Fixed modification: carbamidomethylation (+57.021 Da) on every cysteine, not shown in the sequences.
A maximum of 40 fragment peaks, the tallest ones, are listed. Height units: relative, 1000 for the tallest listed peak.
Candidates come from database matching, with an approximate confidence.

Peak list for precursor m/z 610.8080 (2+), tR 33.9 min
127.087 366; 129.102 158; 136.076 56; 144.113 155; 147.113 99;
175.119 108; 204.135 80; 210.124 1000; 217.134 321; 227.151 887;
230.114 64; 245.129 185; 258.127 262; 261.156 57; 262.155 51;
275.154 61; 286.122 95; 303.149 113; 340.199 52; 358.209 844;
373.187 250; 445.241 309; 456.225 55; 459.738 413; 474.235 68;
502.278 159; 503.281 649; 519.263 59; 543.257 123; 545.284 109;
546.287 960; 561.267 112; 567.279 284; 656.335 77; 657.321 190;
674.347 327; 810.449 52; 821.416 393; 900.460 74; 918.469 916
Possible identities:
#1 (carb)-KMPFQTSPGGK - 98%
PTMs: carbamylation on the N-terminus | Backbone bonds with an ion: 9 of 10 | From protein: Methyl-CpG-binding protein 2 (MECP2, P51608) | Position in protein: 223-233 | Residues whose order the peaks leave open: K1-M2
Peak annotations:
y1-H2O: 129.10
a1: 144.11
y1: 147.11
y2: 204.14
PF-CO internal: 217.13
QT internal: 230.11
PF internal: 245.13
y3: 261.16
a2: 275.15
b2-NH3: 286.12
b2: 303.15
y4-H2O: 340.20
y4: 358.21
PFQ internal: 373.19
y5: 445.24
y9++: 459.74
PFQT internal: 474.24
y6: 546.29
PFQTS internal: 561.27
y7-H2O: 656.34
b5-H2O: 657.32
y7: 674.35
y8: 821.42
y9-H2O: 900.46
y9: 918.47

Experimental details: Derived from Homo sapiens. Which fragmentation method? HCD.